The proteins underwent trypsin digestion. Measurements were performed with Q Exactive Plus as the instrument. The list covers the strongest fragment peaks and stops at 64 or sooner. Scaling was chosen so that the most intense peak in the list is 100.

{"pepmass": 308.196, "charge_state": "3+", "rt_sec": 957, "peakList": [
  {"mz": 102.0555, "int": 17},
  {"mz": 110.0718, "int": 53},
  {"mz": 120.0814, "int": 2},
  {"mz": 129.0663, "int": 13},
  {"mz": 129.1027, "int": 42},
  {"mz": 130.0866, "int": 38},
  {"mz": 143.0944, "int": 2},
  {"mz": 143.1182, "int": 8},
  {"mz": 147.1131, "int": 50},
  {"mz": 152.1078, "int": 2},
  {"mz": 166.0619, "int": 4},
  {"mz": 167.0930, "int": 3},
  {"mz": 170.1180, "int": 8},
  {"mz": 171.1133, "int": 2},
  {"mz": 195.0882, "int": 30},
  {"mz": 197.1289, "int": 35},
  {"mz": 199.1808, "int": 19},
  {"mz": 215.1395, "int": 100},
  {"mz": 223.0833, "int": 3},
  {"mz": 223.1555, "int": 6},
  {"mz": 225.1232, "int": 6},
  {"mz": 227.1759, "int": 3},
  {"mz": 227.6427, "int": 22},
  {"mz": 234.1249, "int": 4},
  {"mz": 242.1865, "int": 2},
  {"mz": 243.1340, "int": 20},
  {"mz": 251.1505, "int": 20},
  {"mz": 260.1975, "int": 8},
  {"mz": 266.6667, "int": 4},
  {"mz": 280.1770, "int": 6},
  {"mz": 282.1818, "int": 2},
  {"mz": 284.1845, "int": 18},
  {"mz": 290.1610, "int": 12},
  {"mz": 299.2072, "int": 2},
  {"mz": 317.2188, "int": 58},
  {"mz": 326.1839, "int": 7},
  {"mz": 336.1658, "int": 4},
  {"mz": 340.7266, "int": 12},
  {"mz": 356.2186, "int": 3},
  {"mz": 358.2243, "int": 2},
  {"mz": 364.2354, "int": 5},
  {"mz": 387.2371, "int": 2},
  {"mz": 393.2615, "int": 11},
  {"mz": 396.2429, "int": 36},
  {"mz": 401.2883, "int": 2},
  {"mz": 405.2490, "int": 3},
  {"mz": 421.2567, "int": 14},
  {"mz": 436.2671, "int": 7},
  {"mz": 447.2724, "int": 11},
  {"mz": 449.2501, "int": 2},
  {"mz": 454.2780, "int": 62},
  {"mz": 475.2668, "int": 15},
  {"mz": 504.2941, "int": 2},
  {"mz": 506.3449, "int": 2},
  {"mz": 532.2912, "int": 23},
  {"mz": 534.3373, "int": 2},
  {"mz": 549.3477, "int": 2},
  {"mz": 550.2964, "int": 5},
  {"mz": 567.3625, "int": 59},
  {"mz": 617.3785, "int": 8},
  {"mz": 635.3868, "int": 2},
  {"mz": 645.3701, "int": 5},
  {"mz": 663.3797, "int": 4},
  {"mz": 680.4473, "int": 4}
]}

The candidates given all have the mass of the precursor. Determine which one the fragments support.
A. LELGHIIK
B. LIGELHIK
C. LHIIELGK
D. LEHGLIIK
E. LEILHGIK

E. In terms of matched b and y ions, the counts are 11 for A, 5 for B, 6 for C, 8 for D and 13 for E.

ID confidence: 99%
Fragment annotation: a2+ 215.1395; y4+ 454.2780; y5+ 567.3625; y3+ 317.2188; H immonium 110.0718; y1+ 147.1131; y1-H2O+ 129.1027; y1-NH3+ 130.0866; y7-H2O++ 396.2429; HG internal 195.0882; y4++ 227.6427; LH internal 251.1505; b2+ 243.1340; IL-CO internal 199.1808; y5++ 284.1845; E immonium 102.0555; ILHG internal 421.2567; y6++ 340.7266; y2+ 260.1975; GI-CO internal 143.1182; y4-H2O+ 436.2671; LH-CO internal 223.1555; b2-H2O+ 225.1232; b6-H2O+ 645.3701; ILH internal 364.2354; y6+ 680.4473; b6+ 663.3797; y7++ 405.2490; IL internal 227.1759; HG-CO internal 167.0930; b3+ 356.2186; GI internal 171.1133; y2-H2O+ 242.1865; a6+ 635.3868; y3-H2O+ 299.2072